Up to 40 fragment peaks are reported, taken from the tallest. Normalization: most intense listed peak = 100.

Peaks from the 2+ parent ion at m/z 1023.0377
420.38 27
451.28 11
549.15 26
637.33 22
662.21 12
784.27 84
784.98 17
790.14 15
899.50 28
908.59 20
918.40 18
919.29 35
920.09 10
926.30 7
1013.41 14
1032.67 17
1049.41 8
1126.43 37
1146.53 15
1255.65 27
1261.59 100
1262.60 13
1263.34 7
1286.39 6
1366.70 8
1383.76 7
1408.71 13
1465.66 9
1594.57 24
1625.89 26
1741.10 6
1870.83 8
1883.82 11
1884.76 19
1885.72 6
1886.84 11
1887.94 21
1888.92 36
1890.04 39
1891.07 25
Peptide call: [+304.2054]-DELQELNDFGEK[+304.2054], probability 99%
Modifications: an iTRAQ 8-plex tag on the N-terminus and an iTRAQ 8-plex tag on K12
Molecular formula: C75[13C]14H141N21[15N]2O31
Theoretical neutral mass: 2044.0574 Da
Mass error: +1.7 ppm
Organism: Saccharomyces cerevisiae
Precursor neutral mass: 2044.061 Da
Order not shown by the fragments: none
Ion assignments:
420.38 27 b1
451.28 11 y1
549.15 26 b2
637.33 22 y3
662.21 12 b3
784.27 84 y4
784.98 17 ?
790.14 15 b4
899.50 28 y5
908.59 20 ?
918.40 18 ?
919.29 35 b5
920.09 10 b5+i
926.30 7 ?
1013.41 14 y6
1032.67 17 b6
1049.41 8 ?
1126.43 37 y7
1146.53 15 b7
1255.65 27 y8
1261.59 100 b8
1262.60 13 b8+i
1263.34 7 ?
1286.39 6 ?
1366.70 8 y9-NH3
1383.76 7 y9
1408.71 13 b9
1465.66 9 b10
1594.57 24 b11
1625.89 26 y11
1741.10 6 ?
1870.83 8 ?
1883.82 11 ?
1884.76 19 ?
1885.72 6 ?
1886.84 11 ?
1887.94 21 ?
1888.92 36 ?
1890.04 39 ?
1891.07 25 ?

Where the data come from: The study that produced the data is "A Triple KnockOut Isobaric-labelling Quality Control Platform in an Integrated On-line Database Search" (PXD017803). The sample was sourced from Saccharomyces cerevisiae. The study presents a quality control platform for isobaric-tag (TMTpro) quantification built on a Triple Knock-Out yeast digest standard, in which knockout channels reveal ratio compression from ion interference. Labelled standard digests are acquired with different acquisition methods to compare interference and instrument performance. Protein cleavage by trypsin. Note that fragmentation was by CID. Fragments were measured at unit resolution, so match them within 0.5 m/z.